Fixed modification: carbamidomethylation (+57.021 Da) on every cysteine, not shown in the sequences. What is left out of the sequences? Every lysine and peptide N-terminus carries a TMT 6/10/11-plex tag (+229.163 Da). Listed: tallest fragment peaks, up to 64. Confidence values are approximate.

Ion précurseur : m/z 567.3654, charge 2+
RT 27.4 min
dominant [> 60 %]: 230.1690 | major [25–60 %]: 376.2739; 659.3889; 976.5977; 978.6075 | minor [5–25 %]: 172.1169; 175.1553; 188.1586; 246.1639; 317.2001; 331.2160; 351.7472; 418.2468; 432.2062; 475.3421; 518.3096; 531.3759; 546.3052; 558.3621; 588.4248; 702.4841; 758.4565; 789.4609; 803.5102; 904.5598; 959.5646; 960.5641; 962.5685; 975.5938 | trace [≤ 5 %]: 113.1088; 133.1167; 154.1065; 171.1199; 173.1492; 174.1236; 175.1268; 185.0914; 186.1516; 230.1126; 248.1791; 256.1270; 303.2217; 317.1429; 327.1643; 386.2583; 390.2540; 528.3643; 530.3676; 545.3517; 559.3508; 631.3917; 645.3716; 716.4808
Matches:
* TSGALVK	99%
Theoretical neutral mass: 1132.7222 Da; Intensity explained: 51%; Backbone bonds with an ion: 5 of 6; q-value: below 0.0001; Protein: Protein PML (Pml, Q60953); Protein's organism: Mus musculus; Precursor neutral mass: 1132.716 Da; Residues whose order the peaks leave open: G3-A4
Labelled peaks: tag ion (230.17), a1 (303.22), b1 (331.22), y1 (376.27), a2 (390.25), b2 (418.25), y2 (475.34), a4 (518.31), b4 (546.31), prec-18(2+) (558.36), y3 (588.42), a5 (631.39), b5 (659.39), y5 (716.48), b6 (758.46), y6 (803.51)

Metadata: organism=Mus musculus. Sample conditions: material: CD4+ T cell blasts; extract: streptavidin affinity purification; mixed: p110δ-AviTag vs control pull-down, unstimulated vs TCR-stimulated. Protease: trypsin. Tandem mass spectra were obtained on Q Exactive Plus by means of HCD fragmentation.